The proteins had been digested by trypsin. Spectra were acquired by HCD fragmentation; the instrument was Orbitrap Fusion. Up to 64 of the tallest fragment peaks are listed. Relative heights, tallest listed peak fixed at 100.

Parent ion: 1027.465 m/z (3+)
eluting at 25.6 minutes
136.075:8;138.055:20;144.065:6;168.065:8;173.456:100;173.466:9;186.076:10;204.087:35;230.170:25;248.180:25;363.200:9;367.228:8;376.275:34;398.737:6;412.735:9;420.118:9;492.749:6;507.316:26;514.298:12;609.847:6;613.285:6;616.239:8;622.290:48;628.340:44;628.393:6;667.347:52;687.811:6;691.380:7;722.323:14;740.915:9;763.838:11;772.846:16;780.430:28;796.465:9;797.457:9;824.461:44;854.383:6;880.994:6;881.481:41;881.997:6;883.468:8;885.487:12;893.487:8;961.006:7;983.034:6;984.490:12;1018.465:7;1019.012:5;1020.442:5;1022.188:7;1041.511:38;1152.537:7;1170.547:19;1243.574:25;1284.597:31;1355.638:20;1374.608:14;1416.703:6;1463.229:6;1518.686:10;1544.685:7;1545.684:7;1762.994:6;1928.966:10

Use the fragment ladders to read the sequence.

Precursor at m/z 1027.465 and 3+, hence neutral mass 3079.373 Da.

y ions in order from the C-terminus, measured from water plus a proton (19.018):
y1 376.275: +357.257 = K(+229.16)
y2 507.316: +131.041 = M
y3 667.347: +160.031 = C(+57.02)
y4 780.430: +113.083 = L/I
y5 881.481: +101.051 = T
y7 1170.547: +289.066 = possibly C(+57.02) + E (order not shown)
y8 1284.597: +114.050 = N
y9 1355.638: +71.041 = A
y10 1518.686: +163.048 = Y
Remainder from the last y ion to MH+: 1561.69 = an unresolved gap

b series read N-terminus first; origin at a proton (1.007):
b1 367.228: +366.221 = H with the terminal +229.16
b2 514.298: +147.070 = F
b3 628.340: +114.042 = N
b5 824.461: +196.121 = possibly P + V (order not shown)
b6 984.490: +160.029 = C(+57.02)
b7 1041.511: +57.021 = G
b9 1243.574: +202.063 = possibly A + M, or D + S (order not shown)
b10 1374.608: +131.034 = M

Between the cleavages of b 1374.608 and y 1518.686, by the precursor mass: 188.09 = possibly S + T (order not shown)

What the steps support is (tmt)-HFN<196.121>C(cam)G<202.063>M<188.09>YAN<289.066>TLC(cam)MK(tmt); they leave the rest open. Mass does not tell L from I, so L stands for either.

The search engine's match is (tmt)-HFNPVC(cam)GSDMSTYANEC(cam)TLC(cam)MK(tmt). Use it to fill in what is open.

196.121 Da is PV, whose residues add up to 196.121.
202.063 Da is SD, whose residues add up to 202.059.
188.09 Da is ST, whose residues add up to 188.080.
289.066 Da is EC(cam), whose residues add up to 289.073.
Whole peptide: calculated 3079.374 Da, measured 3079.373.

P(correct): 99%
Peak annotations: 136.075 = Imm-Y, 230.170 = cleaved tag, 363.200 = b4++, 367.228 = b1+, 376.275 = y1+, 412.735 = b5++, 420.118 = int(C(cam)GSD), 492.749 = b6++, 507.316 = y2+, 514.298 = b2+, 613.285 = b9-H2O++, 616.239 = int(PVC(cam)GSD), 622.290 = b9++, 628.340 = b3+, 667.347 = y3+, 687.811 = b10++, 722.323 = b11-H2O++, 772.846 = b12-H2O++, 780.430 = y4+, 796.465 = a5+, 824.461 = b5+, 854.383 = b13-H2O++, 881.481 = y5+, 984.490 = b6+, 1020.442 = b16++, 1041.511 = b7+, 1152.537 = y7-H2O+, 1170.547 = y7+, 1243.574 = b9+, 1284.597 = y8+, 1355.638 = y9+, 1374.608 = b10+, 1518.686 = y10+, 1544.685 = b12-H2O+, 1545.684 = b12-H2O+ isotope